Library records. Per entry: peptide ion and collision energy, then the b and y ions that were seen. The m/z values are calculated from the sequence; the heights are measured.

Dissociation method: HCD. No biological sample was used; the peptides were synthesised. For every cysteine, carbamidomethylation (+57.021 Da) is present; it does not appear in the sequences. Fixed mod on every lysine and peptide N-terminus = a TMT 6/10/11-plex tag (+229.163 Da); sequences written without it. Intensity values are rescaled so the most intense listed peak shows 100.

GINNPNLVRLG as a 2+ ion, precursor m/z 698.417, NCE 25
-----
604.359: 100.0 (b9^2)
628.362: 67.0 (b4)
660.901: 61.0 (b10^2)
768.473: 39.0 (y7)
400.276: 20.0 (b2)
839.457: 16.0 (b6)
882.516: 16.0 (y8)
514.319: 15.0 (b3)
952.541: 15.0 (b7)
1051.610: 15.0 (b8)
345.224: 14.0 (y3)
996.559: 13.0 (y9)
287.192: 9.0 (b1)
444.293: 9.0 (y4)
-----

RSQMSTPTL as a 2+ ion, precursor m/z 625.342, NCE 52
-----
473.303: 100.0 (b2)
233.150: 78.7 (y2)
386.271: 44.7 (b1)
601.362: 36.2 (b3)
132.102: 31.9 (y1)
410.221: 25.5 (b5^2)
330.202: 21.3 (y3)
819.434: 21.3 (b5)
366.705: 17.0 (b4^2)
732.402: 17.0 (b4)
-----

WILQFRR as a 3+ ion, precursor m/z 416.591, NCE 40
-----
416.250: 100.0 (b1)
175.119: 86.0 (y1)
529.334: 45.0 (b2)
642.418: 11.0 (b3)
416.761: 8.0 (y6^2)
719.431: 6.0 (y5)
360.219: 4.0 (y5^2)
478.288: 4.0 (y3)
606.347: 4.0 (y4)
770.476: 3.0 (b4)
832.515: 3.0 (y6)
239.648: 2.0 (y3^2)
303.677: 2.0 (y4^2)
331.220: 2.0 (y2)
-----

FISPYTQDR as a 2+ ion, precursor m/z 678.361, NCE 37
-----
175.119: 100.0 (y1)
577.355: 94.0 (b3)
377.239: 87.0 (b1)
866.400: 59.0 (y7)
490.323: 57.0 (b2)
979.484: 56.0 (y8)
779.368: 45.0 (y6)
837.471: 35.0 (b5)
1181.604: 30.0 (b8)
938.518: 15.0 (b6)
519.252: 9.0 (y4)
290.146: 7.0 (y2)
418.204: 7.0 (y3)
682.315: 6.0 (y5)
1066.577: 4.0 (b7)
674.407: 2.0 (b4)
-----

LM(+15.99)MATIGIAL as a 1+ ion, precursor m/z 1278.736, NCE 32
-----
793.415: 100.0 (b5)
963.520: 85.1 (b7)
692.367: 58.2 (b4)
906.499: 58.2 (b6)
1076.604: 53.7 (b8)
343.254: 52.2 (b1)
621.330: 34.3 (b3)
490.290: 32.8 (b2)
1147.642: 26.9 (b9)
486.329: 3.0 (y5)
-----

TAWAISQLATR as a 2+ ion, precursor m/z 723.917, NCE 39
-----
659.371: 100.0 (b4)
331.218: 68.0 (b1)
859.488: 68.0 (b6)
402.255: 64.0 (b2)
175.119: 56.0 (y1)
588.334: 52.0 (b3)
772.456: 52.0 (b5)
1045.579: 48.0 (y9)
1116.616: 48.0 (y10)
987.546: 32.0 (b7)
675.378: 28.0 (y6)
788.462: 24.0 (y7)
1100.630: 16.0 (b8)
430.253: 12.0 (y8^2)
276.167: 8.0 (y2)
347.204: 8.0 (y3)
460.288: 8.0 (y4)
1171.667: 8.0 (b9)
-----

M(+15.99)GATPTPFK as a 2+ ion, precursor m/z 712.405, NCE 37
-----
620.397: 100.0 (y3)
818.497: 62.0 (y5)
376.276: 54.0 (y1)
377.206: 16.0 (b1)
606.312: 16.0 (b4)
1047.604: 15.0 (y8)
505.264: 14.0 (b3)
919.545: 11.0 (y6)
721.445: 9.0 (y4)
434.227: 5.0 (b2)
523.344: 5.0 (y2)
804.412: 5.0 (b6)
524.305: 4.0 (y8^2)
990.582: 4.0 (y7)
460.276: 2.0 (y6^2)
409.752: 1.0 (y5^2)
-----

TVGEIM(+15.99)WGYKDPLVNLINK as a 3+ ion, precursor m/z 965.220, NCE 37
-----
1139.735: 100.0 (y8)
376.276: 63.6 (y1)
490.319: 54.5 (y2)
616.350: 51.5 (b4)
877.963: 45.5 (b11^2)
830.530: 42.4 (y5)
331.218: 36.4 (b1)
603.403: 33.3 (y3)
729.434: 33.3 (b5)
430.286: 24.2 (b2)
916.556: 24.2 (y12^2)
716.487: 18.2 (y4)
929.598: 18.2 (y6)
1009.596: 18.2 (y13^2)
1254.762: 15.1 (y9)
487.308: 12.1 (b3)
1089.587: 12.1 (b15^2)
820.450: 9.1 (b10^2)
876.470: 9.1 (b6)
983.031: 9.1 (b13^2)
1032.566: 9.1 (b14^2)
806.514: 6.1 (y10^2)
888.045: 6.1 (y11^2)
1042.682: 6.1 (y7)
1062.549: 6.1 (b7)
1146.129: 6.1 (b16^2)
1202.671: 6.1 (b17^2)
-----

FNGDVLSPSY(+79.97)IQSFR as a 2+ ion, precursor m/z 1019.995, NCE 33
-----
663.330: 100.0 (b4)
962.514: 56.0 (b7)
875.482: 44.0 (b6)
762.398: 35.0 (b5)
377.239: 33.0 (b1)
1077.476: 30.0 (y8)
1164.509: 29.0 (y9)
175.119: 27.0 (y1)
491.282: 20.0 (b2)
1376.661: 20.0 (y11)
409.219: 15.0 (y3)
1277.593: 15.0 (y10)
322.187: 11.0 (y2)
537.278: 9.0 (y4)
548.303: 8.0 (b3)
650.362: 6.0 (y5)
1548.709: 6.0 (y13)
1662.752: 5.0 (y14)
1630.772: 3.0 (b12)
893.392: 2.0 (y6)
1389.629: 2.0 (b10)
1491.688: 2.0 (y12)
1502.713: 2.0 (b11)
1864.872: 2.0 (b14)
-----

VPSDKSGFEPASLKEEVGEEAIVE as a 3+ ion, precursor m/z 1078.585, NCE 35
-----
329.239: 100.0 (b1)
703.390: 45.0 (b9^2)
628.350: 30.0 (b4)
247.129: 23.8 (y2)
148.060: 12.5 (y1)
638.869: 12.5 (b8^2)
787.435: 7.5 (b11^2)
536.824: 6.2 (b6^2)
565.335: 5.0 (b7^2)
751.916: 5.0 (b10^2)
1195.165: 3.8 (b16^2)
1405.773: 3.8 (b9)
493.308: 2.5 (b5^2)
830.951: 2.5 (b12^2)
887.493: 2.5 (b13^2)
1066.122: 2.5 (b14^2)
1130.643: 2.5 (b15^2)
1244.699: 2.5 (b17^2)
1402.252: 2.5 (b20^2)
1437.771: 2.5 (b21^2)
360.213: 1.2 (y3)
1361.215: 1.2 (y21^2)
-----